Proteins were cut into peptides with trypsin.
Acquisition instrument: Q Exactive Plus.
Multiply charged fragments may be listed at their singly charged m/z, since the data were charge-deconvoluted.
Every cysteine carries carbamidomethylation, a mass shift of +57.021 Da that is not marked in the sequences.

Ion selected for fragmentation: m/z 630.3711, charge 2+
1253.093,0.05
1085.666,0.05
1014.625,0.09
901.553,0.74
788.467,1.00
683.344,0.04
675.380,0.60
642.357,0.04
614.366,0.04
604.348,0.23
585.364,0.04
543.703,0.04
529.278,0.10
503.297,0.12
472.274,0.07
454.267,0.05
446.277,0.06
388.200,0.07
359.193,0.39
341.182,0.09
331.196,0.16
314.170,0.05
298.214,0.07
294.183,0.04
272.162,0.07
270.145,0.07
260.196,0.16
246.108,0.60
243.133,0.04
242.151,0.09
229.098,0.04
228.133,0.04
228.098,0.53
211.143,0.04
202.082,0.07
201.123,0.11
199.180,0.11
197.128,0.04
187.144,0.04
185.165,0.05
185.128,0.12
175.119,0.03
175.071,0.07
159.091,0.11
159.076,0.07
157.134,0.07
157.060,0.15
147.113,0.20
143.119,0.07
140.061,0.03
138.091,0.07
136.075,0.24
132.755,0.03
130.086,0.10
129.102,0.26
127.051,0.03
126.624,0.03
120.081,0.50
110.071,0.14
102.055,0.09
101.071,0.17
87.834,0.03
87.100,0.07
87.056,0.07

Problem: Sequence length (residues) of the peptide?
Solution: The peptide has 12 residues.

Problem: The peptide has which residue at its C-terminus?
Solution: Lysine, i.e. K.

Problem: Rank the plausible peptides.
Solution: SSALILATGWLK (firm, 99%)

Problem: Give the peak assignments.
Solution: 147.11 [y1], 260.20 [y2], 446.28 [y3], 503.30 [y4], 604.35 [y5], 675.38 [y6], 788.47 [y7], 901.55 [y8], 1014.63 [y9], 1085.67 [y10], 175.07 [b2], 246.11 [b3], 359.19 [b4], 472.27 [b5], 585.36 [b6], 129.10 [y1-H2O], 130.09 [y1-NH3], 157.06 [b2-H2O], 228.10 [b3-H2O], 341.18 [b4-H2O], 454.27 [b5-H2O], 331.20 [a4], 157.13 [int AL-CO], 159.08 [int SA], 185.13 [int AL], 272.16 [int SAL], 298.21 [int ALI], 159.09 [imm W]

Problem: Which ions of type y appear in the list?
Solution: y1, y2, y3, y4, y5, y6, y7, y8, y9 and y10.

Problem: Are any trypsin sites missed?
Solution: The peptide contains none.

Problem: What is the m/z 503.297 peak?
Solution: m/z 503.297 = y4; the last 4 residues (GWLK), charge 1+.